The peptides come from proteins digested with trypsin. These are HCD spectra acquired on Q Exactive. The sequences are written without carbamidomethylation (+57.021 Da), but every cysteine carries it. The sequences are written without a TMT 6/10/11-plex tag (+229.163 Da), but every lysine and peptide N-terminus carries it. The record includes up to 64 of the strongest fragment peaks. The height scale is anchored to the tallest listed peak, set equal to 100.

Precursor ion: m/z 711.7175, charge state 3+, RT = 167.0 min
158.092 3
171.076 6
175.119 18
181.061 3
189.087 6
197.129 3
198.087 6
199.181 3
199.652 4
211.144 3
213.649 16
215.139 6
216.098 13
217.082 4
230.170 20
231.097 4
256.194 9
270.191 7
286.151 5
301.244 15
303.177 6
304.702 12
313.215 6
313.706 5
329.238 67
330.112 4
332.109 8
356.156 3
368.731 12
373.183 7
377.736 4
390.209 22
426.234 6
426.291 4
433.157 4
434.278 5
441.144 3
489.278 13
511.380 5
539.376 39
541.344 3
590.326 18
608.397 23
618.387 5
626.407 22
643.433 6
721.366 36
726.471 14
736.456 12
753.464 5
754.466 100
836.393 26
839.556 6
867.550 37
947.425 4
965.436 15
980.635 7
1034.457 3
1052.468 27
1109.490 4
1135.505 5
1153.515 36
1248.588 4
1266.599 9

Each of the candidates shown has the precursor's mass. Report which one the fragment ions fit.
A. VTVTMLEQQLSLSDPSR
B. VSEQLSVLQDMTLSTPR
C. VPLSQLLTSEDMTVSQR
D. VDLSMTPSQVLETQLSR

Answer: C, VPLSQLLTSEDMTVSQR. Count the b and y ions that match: 2 for A, 2 for B, 18 for C and 2 for D.

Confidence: 0.99
Assigned peaks: {"y1-NH3": 158.092, "internal TS-H2O": 171.076, "y1": 175.119, "internal TS": 189.087, "internal LT-H2O": 197.129, "internal SQ-H2O": 198.087, "internal PL": 211.144, "internal LT": 215.139, "internal SQ": 216.098, "internal SE": 217.082, "whole tag": 230.170, "y2-NH3": 286.151, "a1": 301.244, "y2": 303.177, "b1": 329.238, "internal SED": 332.109, "y3-NH3": 373.183, "y3": 390.209, "internal PLSQ": 426.234, "b2": 426.291, "internal TSED": 433.157, "y4": 489.278, "a3": 511.380, "b3": 539.376, "y5": 590.326, "b4-H2O": 608.397, "b4": 626.407, "y6": 721.366, "a5": 726.471, "b5-H2O": 736.456, "b5": 754.466, "y7": 836.393, "a6": 839.556, "b6": 867.550, "y8-H2O": 947.425, "y8": 965.436, "b7": 980.635, "y9-H2O": 1034.457, "y9": 1052.468, "y10-H2O": 1135.505, "y10": 1153.515, "y11-H2O": 1248.588, "y11": 1266.599}